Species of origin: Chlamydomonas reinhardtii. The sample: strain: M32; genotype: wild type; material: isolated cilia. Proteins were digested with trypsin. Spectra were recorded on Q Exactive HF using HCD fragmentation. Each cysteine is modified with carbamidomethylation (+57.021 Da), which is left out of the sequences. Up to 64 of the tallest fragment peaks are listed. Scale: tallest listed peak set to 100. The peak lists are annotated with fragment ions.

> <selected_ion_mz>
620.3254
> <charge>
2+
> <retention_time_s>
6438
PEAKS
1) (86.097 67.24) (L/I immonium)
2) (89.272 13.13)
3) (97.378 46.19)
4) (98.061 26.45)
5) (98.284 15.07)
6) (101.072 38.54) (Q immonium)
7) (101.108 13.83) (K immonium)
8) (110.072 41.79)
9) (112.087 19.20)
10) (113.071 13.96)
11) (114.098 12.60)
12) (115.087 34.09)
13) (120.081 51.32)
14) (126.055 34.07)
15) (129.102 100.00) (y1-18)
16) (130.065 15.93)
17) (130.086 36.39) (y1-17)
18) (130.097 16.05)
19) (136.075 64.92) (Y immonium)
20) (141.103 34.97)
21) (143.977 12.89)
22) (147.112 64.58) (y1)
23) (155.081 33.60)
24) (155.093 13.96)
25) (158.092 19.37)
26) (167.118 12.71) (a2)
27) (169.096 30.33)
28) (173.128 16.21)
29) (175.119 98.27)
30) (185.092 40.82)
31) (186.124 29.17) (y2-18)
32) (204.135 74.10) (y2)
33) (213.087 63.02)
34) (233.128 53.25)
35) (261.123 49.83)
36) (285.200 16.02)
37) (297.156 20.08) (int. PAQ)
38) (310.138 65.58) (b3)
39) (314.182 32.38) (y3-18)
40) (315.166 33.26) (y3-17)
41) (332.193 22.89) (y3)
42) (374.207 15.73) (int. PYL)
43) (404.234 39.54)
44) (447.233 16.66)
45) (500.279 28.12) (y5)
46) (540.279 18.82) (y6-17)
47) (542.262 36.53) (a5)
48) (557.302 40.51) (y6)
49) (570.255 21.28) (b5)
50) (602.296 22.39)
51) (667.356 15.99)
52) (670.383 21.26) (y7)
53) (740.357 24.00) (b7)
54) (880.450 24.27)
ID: PPDPYLGPAQGK
Confidence: very high
Formula: C57H86N14O17 | Monoisotopic mass: 1238.6295 Da | Precursor mass error: +5.4 ppm | Species: Chlamydomonas reinhardtii | Neutral mass: 1238.636 Da | Cleavage: one end was not made by the enzyme | Order taken from the database: P1-D3, P4-Y5, P8-A9